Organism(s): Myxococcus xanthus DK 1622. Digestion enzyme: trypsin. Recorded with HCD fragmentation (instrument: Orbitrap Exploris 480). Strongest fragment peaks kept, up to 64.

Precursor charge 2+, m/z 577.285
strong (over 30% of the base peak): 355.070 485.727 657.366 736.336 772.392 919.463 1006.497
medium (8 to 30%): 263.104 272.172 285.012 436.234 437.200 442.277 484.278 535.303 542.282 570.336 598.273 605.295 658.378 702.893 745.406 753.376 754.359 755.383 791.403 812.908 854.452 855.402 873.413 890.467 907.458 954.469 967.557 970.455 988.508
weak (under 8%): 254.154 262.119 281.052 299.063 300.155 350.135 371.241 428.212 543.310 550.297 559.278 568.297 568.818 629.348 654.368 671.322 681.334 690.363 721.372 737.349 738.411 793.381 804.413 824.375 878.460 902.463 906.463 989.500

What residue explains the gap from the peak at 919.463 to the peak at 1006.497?
Subtraction gives 87.034, which matches the residue mass of serine (S) (87.032).

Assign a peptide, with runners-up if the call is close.
FSFDSQAVRP (99%)

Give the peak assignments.
272.17 -> y2 | 371.24 -> y3 | 442.28 -> y4 | 570.34 -> y5 | 657.37 -> y6 | 772.39 -> y7 | 919.46 -> y8 | 1006.50 -> y9 | 350.14 -> int(SFD)

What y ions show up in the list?
y2, y3, y4, y5, y6, y7, y8 and y9.

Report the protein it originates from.
Peptidase, M3 (Thimet oligopeptidase) family (MXAN_7104, Q1CWK6), residues 323 to 332.

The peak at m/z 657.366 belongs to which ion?
m/z 657.366 is assigned as y6, that is, the last 6 residues (SQAVRP), charge 1+.